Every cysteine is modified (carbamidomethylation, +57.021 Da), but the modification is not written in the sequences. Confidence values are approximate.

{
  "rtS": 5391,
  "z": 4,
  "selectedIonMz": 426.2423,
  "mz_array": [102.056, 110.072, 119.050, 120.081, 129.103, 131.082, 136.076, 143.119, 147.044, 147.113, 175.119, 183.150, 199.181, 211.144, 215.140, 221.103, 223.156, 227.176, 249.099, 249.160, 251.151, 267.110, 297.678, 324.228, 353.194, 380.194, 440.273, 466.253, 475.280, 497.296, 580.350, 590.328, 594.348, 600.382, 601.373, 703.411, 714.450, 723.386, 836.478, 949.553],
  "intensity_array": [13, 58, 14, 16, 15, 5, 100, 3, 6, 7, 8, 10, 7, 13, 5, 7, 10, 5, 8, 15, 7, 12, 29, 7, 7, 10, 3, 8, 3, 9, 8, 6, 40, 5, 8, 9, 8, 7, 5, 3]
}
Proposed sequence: YLEHPLLLEPGHRK
Reliability: secure
PTMs: none; Calculated mass: 1700.9362 Da; Intensity explained: 76%; Cleavages seen: 8 of 13; Precursor neutral mass: 1700.940 Da
Annotation:
102.056	E immonium
110.072	H immonium
129.103	y1-H2O
136.076	Y immonium
147.113	y1
183.150	internal PL-CO
199.181	internal LL-CO
211.144	internal PL
227.176	internal LL
249.099	internal EH-H2O
249.160	a2
267.110	internal EH
297.678	y5^2+
324.228	internal PLL
353.194	y6-H2O^2+
380.194	internal LEH
440.273	y3
475.280	y8^2+
497.296	y4
580.350	y10^2+
594.348	y5
723.386	y6
836.478	y7
949.553	y8

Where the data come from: The biological material was derived from Homo sapiens. Recorded for this sample: material: cells; extract: HLA class I bound peptides (immunoprecipitation); fraction: SCX fraction 3. Peptide fragmentation: HCD.